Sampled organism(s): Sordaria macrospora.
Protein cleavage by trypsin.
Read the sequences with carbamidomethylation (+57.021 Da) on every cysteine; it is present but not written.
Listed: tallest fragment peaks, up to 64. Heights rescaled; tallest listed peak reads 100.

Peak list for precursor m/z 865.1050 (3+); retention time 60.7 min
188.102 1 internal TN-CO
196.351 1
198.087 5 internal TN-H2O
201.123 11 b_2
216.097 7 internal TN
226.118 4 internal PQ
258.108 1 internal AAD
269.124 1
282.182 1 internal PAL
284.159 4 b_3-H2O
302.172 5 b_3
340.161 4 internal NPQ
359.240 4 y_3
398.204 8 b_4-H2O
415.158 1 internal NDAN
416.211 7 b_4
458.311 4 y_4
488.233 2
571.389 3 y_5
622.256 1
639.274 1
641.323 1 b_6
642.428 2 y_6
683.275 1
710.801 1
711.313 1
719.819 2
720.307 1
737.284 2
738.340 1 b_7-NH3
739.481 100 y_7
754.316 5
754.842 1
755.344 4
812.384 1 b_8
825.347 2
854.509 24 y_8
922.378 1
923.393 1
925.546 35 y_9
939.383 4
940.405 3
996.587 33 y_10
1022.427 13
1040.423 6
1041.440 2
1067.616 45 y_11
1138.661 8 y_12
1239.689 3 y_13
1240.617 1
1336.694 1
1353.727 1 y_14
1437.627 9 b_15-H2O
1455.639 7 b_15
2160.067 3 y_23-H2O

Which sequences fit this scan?
SITNPQNGGANDANTAAAADPALVALR (high, 99%)

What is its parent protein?
Conserved oligomeric Golgi complex subunit 4 (SMACR_04568, A0A8S9A2I1), residues 73 to 99.

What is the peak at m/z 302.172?
You are looking at b_3 at m/z 302.172, which corresponds to the first 3 residues (SIT), charge 1+.

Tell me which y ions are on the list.
y3, y4, y5, y6, y7, y8, y9, y10, y11, y12, y13 and y14.

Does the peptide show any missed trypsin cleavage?
Missed cleavages: none.